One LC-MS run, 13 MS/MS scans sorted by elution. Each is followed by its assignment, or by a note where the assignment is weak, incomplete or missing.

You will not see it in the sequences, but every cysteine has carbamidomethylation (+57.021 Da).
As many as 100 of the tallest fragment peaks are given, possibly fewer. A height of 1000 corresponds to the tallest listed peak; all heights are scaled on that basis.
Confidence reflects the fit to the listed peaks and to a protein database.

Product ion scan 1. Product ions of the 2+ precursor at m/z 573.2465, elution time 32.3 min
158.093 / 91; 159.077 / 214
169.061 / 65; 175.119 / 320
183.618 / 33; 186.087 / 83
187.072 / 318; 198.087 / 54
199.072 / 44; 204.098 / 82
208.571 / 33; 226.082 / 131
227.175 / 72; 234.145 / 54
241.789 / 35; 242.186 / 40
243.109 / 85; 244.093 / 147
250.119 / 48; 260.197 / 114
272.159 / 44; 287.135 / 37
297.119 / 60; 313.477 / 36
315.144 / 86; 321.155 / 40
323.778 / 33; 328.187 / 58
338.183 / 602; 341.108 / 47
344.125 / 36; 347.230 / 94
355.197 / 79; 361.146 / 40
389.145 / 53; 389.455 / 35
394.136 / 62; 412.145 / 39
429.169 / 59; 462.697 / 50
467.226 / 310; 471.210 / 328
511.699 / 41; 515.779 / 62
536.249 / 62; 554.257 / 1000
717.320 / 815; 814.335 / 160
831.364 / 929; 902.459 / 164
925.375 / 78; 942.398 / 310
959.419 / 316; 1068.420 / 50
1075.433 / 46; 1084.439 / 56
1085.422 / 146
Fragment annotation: nothing assigned
Interpretation: unidentified
Observed mass: 1144.478 Da

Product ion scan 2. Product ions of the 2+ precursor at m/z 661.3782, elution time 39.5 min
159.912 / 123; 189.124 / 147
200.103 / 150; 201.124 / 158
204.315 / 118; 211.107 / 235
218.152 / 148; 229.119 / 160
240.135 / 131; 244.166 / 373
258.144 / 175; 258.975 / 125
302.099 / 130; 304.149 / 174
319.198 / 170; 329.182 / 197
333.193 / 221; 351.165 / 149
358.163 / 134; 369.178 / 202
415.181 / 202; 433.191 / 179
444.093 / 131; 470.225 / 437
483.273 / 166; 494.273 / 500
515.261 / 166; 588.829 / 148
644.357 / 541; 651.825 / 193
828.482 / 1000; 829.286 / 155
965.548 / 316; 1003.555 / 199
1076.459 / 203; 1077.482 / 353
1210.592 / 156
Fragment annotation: 201.12 is y2-NH3+, 218.15 is y2+, 240.14 is b2-H2O+, 258.14 is b2+, 319.20 is y3+, 483.27 is y9++, 494.27 is b4+, 828.48 is y8+, 965.55 is y9+, 1003.56 is b9+
Interpretation: KEVHPGELITAK
Confidence: fairly confident
Bonds covered: 5 of 11 | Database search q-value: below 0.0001 | Observed mass: 1320.742 Da

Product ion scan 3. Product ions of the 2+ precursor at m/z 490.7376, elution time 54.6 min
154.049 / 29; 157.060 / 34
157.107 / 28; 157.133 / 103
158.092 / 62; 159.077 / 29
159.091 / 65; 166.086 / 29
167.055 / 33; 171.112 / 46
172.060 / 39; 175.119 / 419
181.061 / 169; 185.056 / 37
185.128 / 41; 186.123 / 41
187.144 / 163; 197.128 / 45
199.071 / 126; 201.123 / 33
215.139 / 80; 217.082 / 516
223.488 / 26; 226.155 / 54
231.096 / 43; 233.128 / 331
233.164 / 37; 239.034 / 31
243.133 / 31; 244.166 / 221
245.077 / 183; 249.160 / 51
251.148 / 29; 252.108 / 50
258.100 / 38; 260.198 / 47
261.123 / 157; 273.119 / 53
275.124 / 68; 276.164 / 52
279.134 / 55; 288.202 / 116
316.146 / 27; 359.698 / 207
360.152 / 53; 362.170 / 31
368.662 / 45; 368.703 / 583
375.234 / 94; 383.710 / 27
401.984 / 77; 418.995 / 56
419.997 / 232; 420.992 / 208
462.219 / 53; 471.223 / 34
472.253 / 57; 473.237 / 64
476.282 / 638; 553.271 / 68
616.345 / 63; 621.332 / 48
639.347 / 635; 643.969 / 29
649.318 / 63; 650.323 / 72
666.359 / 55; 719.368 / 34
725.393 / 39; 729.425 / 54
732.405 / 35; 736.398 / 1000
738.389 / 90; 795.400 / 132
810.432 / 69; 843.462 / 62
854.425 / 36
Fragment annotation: 157.11 is y1-H2O+, 158.09 is y1-NH3+, 175.12 is y1+, 201.12 is internal-SL, 217.08 is a2+, 233.13 is internal-PY-CO, 245.08 is b2+, 261.12 is internal-PY, 288.20 is y2+, 359.70 is y6-H2O++, 362.17 is internal-PYT, 368.70 is y6++, 375.23 is y3+, 476.28 is y4+, 621.33 is y5-H2O+, 639.35 is y5+, 719.37 is y6-NH3+, 736.40 is y6+
Interpretation: DEPYTSLR
Confidence: confident
Bonds covered: 6 of 7 | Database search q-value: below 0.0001 | Observed mass: 979.461 Da

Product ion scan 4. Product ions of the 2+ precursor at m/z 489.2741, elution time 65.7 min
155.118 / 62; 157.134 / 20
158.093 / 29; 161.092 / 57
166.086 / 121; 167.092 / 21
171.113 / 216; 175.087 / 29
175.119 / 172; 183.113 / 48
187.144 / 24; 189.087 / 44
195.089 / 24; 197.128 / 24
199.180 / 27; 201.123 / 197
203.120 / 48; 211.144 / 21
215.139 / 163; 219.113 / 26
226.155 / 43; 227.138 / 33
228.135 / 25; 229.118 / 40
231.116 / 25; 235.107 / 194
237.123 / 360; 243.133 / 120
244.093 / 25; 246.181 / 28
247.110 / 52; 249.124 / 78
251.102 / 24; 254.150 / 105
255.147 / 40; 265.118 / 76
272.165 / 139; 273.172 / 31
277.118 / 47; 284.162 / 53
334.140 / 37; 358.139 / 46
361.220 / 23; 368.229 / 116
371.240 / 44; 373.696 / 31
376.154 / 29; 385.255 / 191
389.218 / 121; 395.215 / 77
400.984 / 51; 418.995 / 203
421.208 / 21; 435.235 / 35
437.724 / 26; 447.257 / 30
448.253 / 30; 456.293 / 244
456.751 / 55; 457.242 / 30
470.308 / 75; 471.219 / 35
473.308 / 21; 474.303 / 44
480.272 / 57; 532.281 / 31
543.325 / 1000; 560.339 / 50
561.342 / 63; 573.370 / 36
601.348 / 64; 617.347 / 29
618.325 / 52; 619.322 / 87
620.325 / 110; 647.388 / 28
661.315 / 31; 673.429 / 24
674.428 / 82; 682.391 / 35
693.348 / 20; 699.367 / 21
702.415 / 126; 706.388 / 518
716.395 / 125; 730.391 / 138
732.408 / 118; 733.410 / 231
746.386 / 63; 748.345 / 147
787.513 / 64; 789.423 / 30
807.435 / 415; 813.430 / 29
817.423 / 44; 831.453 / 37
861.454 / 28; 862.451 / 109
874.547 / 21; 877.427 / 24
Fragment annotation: 158.09 is y1-NH3+, 171.11 is b2+, 175.12 is y1+, 254.15 is b3-H2O+, 368.23 is y3-NH3+, 385.26 is y3+, 395.22 is y7-H2O++, 456.29 is y4+, 480.27 is prec-H2O++, 543.33 is y5+, 706.39 is y6+, 789.42 is y7-H2O+, 807.44 is y7+
Interpretation: GLTYSAPLR
Confidence: confident
Bonds covered: 6 of 8 | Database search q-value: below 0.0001 | Observed mass: 976.534 Da

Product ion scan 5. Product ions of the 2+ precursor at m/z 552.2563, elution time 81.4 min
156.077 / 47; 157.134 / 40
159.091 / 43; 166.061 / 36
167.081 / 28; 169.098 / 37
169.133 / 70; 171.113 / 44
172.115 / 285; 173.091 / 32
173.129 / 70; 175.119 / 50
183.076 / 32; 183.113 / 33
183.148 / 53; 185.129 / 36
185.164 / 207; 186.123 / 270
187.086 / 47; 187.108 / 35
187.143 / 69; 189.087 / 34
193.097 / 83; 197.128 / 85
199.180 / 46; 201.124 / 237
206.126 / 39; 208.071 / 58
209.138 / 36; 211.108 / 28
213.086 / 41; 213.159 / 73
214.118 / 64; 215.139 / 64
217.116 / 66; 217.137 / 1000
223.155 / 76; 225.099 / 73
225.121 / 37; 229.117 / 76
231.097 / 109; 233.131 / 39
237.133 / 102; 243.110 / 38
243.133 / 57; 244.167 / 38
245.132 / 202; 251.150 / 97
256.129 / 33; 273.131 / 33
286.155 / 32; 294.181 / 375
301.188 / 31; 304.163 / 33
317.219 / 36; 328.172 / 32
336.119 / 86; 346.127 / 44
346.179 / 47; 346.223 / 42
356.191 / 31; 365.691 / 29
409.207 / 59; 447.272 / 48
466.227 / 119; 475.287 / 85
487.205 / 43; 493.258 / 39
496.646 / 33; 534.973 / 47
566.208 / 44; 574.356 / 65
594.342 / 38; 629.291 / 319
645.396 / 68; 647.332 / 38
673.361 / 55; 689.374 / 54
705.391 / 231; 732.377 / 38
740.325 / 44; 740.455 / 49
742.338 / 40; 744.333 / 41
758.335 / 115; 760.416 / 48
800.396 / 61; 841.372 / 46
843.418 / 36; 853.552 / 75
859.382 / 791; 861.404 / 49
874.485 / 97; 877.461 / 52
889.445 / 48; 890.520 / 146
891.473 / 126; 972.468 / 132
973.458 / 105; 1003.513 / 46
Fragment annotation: 217.14 is a2+, 245.13 is b2+, 294.18 is y2+, 328.17 is b3-H2O+, 336.12 is internal-YGD, 346.18 is b3+, 409.21 is y3+, 466.23 is y4+, 629.29 is y5+, 740.33 is y6-H2O+, 758.34 is y6+, 841.37 is y7-H2O+, 859.38 is y7+, 972.47 is y8+
Interpretation: MLTEYGDFK
Confidence: confident
Bonds covered: 7 of 8 | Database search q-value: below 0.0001 | Observed mass: 1102.498 Da

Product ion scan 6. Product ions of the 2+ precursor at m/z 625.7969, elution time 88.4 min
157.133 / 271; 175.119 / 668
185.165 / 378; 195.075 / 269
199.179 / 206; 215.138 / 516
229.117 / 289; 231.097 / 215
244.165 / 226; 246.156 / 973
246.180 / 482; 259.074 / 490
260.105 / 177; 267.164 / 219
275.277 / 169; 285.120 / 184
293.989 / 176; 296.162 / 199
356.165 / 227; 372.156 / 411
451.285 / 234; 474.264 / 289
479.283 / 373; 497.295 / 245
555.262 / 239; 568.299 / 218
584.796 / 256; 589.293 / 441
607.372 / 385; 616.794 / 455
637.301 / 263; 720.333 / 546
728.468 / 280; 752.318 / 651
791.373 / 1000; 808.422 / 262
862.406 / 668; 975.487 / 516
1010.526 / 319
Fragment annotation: 175.12 is y1+, 229.12 is internal-DI, 246.16 is y2+, 259.07 is b2-NH3+, 372.16 is b3-NH3+, 474.26 is y4+, 589.29 is y5+, 616.79 is prec-H2O++, 720.33 is y6+, 791.37 is y7+, 862.41 is y8+, 975.49 is y9+
Interpretation: QM(+15.99)LAAMDIDAR
Confidence: confident
Bonds covered: 8 of 10 | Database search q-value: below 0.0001 | Observed mass: 1249.579 Da

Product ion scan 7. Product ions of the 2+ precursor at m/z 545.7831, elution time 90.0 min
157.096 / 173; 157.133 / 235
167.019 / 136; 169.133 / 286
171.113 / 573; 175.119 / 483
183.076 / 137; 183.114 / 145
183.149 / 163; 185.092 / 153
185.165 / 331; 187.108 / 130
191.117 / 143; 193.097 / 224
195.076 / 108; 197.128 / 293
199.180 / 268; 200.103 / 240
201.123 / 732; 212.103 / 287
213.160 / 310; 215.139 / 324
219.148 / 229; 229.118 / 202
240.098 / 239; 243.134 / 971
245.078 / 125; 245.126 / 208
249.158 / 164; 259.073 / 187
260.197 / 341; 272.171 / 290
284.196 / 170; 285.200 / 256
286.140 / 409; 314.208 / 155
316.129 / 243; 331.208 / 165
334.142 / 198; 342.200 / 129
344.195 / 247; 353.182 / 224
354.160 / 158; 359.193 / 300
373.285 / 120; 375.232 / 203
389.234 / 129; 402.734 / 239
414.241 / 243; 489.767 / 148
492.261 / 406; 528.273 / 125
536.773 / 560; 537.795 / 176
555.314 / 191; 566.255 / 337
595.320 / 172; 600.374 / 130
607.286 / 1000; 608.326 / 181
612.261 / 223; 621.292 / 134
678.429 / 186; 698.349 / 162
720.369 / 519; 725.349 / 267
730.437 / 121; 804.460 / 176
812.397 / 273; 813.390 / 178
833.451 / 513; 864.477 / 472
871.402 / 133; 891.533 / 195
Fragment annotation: 175.12 is y1+, 240.10 is b2-H2O+, 245.13 is y2-NH3+, 342.20 is internal-LID, 344.20 is y3-NH3+, 353.18 is b3-H2O+, 492.26 is y4+, 536.77 is prec-H2O++, 607.29 is y5+, 720.37 is y6+, 833.45 is y7+
Interpretation: QELIDMVSR
Confidence: confident
Bonds covered: 5 of 8 | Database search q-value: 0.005 | Observed mass: 1089.552 Da

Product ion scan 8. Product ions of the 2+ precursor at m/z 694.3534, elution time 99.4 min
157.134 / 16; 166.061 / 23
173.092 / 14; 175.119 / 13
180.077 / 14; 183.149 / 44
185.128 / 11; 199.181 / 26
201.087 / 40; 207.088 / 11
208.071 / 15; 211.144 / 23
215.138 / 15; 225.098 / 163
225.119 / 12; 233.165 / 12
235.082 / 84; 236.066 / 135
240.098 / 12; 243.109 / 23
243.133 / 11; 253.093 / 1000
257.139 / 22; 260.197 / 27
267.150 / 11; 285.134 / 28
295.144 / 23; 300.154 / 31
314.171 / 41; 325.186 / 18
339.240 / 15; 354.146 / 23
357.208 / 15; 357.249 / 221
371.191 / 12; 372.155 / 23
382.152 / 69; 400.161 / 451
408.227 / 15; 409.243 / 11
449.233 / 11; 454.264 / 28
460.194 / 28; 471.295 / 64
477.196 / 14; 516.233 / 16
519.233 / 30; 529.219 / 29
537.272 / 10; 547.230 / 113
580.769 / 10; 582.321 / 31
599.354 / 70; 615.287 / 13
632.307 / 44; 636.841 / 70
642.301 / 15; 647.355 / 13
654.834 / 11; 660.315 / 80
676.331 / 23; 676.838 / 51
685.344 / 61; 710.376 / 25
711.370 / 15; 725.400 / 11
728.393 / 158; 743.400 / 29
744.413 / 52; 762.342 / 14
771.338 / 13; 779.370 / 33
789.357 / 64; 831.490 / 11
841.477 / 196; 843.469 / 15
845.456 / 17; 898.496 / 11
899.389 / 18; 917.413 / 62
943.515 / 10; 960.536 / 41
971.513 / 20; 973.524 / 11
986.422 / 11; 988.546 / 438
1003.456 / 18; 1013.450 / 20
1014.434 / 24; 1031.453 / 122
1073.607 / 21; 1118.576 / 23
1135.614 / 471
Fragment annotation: nothing assigned
Interpretation: not identified
Observed mass: 1386.692 Da

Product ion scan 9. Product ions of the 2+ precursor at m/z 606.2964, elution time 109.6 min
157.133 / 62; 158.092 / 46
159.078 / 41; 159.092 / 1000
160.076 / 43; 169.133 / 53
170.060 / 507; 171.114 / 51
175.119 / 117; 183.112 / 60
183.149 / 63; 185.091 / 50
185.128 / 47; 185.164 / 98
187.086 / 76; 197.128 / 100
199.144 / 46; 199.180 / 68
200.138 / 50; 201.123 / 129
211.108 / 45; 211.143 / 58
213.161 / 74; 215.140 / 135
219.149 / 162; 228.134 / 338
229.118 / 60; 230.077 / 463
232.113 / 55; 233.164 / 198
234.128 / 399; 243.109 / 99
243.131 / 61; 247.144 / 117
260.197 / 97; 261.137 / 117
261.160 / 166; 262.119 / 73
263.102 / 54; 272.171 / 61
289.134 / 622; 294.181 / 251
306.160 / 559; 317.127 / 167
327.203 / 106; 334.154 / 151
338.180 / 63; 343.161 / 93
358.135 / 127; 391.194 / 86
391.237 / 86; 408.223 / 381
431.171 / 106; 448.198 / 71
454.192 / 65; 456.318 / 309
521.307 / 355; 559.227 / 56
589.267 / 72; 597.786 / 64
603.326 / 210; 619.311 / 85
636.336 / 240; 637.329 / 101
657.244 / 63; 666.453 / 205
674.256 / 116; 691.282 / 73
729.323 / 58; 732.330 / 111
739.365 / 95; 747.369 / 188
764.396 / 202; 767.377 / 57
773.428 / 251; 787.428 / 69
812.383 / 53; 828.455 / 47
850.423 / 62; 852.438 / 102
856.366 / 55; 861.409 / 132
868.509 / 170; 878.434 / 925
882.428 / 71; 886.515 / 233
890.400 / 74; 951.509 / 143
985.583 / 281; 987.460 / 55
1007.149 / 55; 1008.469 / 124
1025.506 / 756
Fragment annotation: 159.09 is Imm-W, 200.14 is internal-IN-CO, 201.12 is internal-DI-CO, 228.13 is internal-IN, 229.12 is internal-DI, 243.11 is internal-NQ, 261.16 is y4++, 262.12 is internal-FN, 294.18 is y2+, 306.16 is a2+, 334.15 is b2+, 358.14 is internal-NQD, 391.19 is y3-NH3+, 408.22 is y3+, 431.17 is b3-NH3+, 448.20 is b3+, 521.31 is y4+, 559.23 is b4-NH3+, 597.79 is prec-NH3++, 619.31 is y5-NH3+, 636.34 is y5+, 674.26 is b5-NH3+, 691.28 is b5+, 747.37 is y6-NH3+, 764.40 is y6+, 861.41 is y7-NH3+, 878.43 is y7+, 1008.47 is y8-NH3+, 1025.51 is y8+
Interpretation: WFNQDINFK
Confidence: confident
Bonds covered: 7 of 8 | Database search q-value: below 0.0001 | Observed mass: 1210.578 Da
Probably mixed in: DNLSDPIPVLK, 2+, precursor 605.84. Ions: 230.08 is b2+, 260.20 is y2+, 343.16 is b3+, 456.32 is y4+, 666.45 is y6+, 868.51 is y8+

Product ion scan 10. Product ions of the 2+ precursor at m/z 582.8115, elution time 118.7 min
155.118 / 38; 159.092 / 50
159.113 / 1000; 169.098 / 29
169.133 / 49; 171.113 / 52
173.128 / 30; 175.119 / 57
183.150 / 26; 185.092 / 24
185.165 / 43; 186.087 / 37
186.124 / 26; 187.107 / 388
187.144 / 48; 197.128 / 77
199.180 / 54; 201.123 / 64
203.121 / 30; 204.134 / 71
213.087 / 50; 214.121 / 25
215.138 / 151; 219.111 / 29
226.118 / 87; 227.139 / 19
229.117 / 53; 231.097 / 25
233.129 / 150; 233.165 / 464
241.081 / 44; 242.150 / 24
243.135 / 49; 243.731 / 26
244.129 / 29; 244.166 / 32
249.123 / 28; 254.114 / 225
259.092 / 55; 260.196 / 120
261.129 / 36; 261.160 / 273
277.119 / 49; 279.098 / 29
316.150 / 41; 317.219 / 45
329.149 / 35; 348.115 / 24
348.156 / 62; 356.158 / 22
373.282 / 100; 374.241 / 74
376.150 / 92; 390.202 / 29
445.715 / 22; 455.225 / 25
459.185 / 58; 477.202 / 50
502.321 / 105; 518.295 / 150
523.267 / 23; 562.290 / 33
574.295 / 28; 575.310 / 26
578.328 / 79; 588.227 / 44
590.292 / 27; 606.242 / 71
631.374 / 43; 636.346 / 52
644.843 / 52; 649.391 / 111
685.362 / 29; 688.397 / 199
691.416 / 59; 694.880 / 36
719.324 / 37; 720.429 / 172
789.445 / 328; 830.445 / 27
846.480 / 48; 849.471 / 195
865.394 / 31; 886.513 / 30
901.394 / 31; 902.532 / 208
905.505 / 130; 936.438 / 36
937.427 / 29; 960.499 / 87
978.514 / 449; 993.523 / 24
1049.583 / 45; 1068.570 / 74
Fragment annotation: 159.11 is a2+, 169.10 is b2-H2O+, 187.11 is b2+, 260.20 is y2+, 316.15 is b3+, 348.16 is internal-EAF, 373.28 is y3+, 390.20 is internal-FEI, 502.32 is y4+, 574.30 is prec-NH3++, 631.37 is y5-H2O+, 649.39 is y5+, 720.43 is y6+, 849.47 is y7+, 960.50 is y8-H2O+, 978.51 is y8+
Interpretation: SVEEAFEILK
Confidence: confident
Bonds covered: 7 of 9 | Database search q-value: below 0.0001 | Observed mass: 1163.608 Da
Probably mixed in: LFITGIGSGLGK, 2+, precursor 581.85. Ions: 204.13 is y2+, 261.16 is b2+, 317.22 is y3+, 374.24 is b3+, 518.30 is y6+, 688.40 is y8+, 789.45 is b8+, 902.53 is y10+

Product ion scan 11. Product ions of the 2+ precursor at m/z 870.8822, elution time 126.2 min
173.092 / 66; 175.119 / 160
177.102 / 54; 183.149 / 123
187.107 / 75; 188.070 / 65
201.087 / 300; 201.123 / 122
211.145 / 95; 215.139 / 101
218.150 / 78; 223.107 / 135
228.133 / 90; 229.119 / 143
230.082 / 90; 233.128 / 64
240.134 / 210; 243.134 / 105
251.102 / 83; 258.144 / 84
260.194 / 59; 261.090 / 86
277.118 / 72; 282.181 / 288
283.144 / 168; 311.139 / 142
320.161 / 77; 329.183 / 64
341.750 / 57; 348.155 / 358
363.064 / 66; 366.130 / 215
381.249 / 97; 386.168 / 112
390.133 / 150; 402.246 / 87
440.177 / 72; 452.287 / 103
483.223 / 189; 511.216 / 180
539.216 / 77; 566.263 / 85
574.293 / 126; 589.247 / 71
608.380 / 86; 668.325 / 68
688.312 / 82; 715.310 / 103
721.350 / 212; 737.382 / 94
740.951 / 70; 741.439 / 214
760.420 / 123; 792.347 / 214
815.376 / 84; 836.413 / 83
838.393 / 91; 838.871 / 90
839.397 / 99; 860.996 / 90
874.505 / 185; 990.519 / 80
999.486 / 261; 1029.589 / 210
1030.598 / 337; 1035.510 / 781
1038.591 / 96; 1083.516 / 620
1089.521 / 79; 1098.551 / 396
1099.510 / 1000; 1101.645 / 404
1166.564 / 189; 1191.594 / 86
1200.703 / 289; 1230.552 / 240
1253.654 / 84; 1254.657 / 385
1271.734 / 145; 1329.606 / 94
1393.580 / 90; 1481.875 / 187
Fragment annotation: 173.09 is a2+, 175.12 is y1+, 201.09 is b2+, 320.16 is a3+, 348.16 is b3+, 483.22 is a4+, 511.22 is b4+, 688.31 is y11-H2O++, 715.31 is y5+, 1035.51 is y9-CH4SO+, 1099.51 is y9+, 1230.55 is y10+
Interpretation: AEFYMPTSVYTEM(+15.99)R
Confidence: fairly confident
Bonds covered: 6 of 13 | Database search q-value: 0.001 | Observed mass: 1739.750 Da

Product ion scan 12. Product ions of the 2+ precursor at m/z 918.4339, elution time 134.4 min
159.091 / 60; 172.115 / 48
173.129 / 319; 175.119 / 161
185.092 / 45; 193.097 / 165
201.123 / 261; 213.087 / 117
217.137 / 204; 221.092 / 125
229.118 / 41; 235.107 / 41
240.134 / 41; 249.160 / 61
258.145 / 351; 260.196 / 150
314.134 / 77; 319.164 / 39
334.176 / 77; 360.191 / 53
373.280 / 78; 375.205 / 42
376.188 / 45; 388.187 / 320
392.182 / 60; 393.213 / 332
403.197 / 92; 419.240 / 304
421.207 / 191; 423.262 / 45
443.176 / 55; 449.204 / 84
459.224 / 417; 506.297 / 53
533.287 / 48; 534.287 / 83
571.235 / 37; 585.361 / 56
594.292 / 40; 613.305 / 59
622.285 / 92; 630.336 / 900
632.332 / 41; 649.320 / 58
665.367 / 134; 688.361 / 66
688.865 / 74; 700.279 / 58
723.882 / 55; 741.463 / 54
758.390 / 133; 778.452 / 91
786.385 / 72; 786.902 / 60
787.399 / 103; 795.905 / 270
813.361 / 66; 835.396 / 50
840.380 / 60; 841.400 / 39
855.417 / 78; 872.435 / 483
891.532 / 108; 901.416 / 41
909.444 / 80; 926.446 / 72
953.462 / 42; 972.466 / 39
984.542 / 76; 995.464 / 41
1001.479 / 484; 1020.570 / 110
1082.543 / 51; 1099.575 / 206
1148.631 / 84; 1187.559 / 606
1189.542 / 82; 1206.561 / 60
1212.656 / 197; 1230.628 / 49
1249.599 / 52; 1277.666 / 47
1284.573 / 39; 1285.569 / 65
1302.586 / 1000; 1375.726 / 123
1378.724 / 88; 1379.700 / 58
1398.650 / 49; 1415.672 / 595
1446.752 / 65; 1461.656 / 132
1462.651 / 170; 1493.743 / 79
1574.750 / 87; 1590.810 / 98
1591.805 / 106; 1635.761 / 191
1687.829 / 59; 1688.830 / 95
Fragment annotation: 159.09 is Imm-W, 173.13 is a2+, 175.12 is y1+, 193.10 is internal-GY-CO, 201.12 is b2+, 221.09 is internal-GY, 229.12 is internal-LD, 240.13 is b3-H2O+, 258.15 is b3+, 334.18 is internal-LGY, 392.18 is internal-YLD, 393.21 is a4+, 403.20 is b4-H2O+, 419.24 is y3+, 421.21 is b4+, 449.20 is internal-GYLD, 506.30 is a5+, 533.29 is y4+, 534.29 is b5+, 613.31 is y5-NH3+, 630.34 is y5+, 649.32 is b6+, 758.39 is y6+, 835.40 is b7+, 855.42 is y7-NH3+, 872.44 is y7+, 1001.48 is y8+, 1187.56 is y9+, 1284.57 is y10-H2O+, 1302.59 is y10+, 1398.65 is y11-NH3+, 1415.67 is y11+, 1635.76 is y13+
Interpretation: SLGYLDWENQPNPFR
Confidence: fairly confident
Bonds covered: 12 of 14 | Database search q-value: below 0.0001 | Observed mass: 1834.853 Da
Probably mixed in: MIPDTEQELINQYLK, 2+, precursor 917.96. Ions: 260.20 is y2+, 423.26 is y3+, 891.53 is y7+, 1020.57 is y8+, 1148.63 is y9+, 1277.67 is y10+, 1378.72 is y11+, 1493.74 is y12+, 1590.81 is y13+, 1688.83 is b14+

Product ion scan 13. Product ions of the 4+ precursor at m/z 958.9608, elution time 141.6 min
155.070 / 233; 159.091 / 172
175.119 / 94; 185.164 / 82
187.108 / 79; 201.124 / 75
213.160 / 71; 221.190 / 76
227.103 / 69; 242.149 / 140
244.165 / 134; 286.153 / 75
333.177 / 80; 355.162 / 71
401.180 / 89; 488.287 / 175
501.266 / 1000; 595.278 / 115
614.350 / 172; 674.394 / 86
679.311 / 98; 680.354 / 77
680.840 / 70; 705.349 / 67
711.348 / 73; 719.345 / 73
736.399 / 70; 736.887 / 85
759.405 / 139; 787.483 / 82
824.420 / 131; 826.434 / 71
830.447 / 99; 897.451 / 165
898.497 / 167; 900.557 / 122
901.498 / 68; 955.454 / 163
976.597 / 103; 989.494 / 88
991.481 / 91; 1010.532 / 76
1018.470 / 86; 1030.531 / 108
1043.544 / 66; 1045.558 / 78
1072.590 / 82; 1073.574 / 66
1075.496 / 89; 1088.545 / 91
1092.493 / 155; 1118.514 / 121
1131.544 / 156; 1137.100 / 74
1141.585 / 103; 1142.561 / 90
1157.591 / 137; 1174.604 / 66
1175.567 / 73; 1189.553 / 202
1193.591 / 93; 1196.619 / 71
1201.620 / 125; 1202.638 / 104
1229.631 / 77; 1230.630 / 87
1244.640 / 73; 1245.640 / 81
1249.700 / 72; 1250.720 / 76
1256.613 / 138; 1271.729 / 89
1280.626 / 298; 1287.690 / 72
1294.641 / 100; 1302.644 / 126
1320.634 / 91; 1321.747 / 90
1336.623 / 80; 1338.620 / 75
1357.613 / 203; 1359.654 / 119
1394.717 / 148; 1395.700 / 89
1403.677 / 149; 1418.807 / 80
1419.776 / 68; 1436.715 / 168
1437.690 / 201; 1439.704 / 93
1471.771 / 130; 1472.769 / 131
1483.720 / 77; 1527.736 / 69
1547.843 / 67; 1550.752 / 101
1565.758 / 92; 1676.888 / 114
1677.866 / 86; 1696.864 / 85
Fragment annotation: 187.11 is y5+++, 719.35 is b12++, 759.41 is y7+, 830.45 is y8+, 901.50 is y9+, 991.48 is y19++, 1030.53 is y10+, 1092.49 is y21++, 1175.57 is y11-H2O+, 1189.55 is y23-H2O++, 1193.59 is y11+, 1280.63 is y12+, 1320.63 is b24++, 1338.62 is b11+, 1436.72 is y14+, 1437.69 is b12+, 1550.75 is b13+, 1565.76 is y15+
Interpretation: EGYPVIDHYTYVLVSDGDLMEGVSYEAASLAGHFK
Confidence: fairly confident
Bonds covered: 14 of 34 | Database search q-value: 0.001 | Observed mass: 3831.814 Da

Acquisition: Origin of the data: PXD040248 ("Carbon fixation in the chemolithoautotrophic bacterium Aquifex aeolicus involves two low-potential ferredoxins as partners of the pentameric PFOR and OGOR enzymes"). Sample: Aquifex aeolicus. Sample conditions: strain: VF5; material: cells; medium: SME mineral medium with thiosulfate under H2/CO2; time: late exponential phase; extract: total protein extract (5% SDS), S-Trap digestion. Proteins were digested with trypsin. Note that the data were acquired on Q Exactive with HCD fragmentation.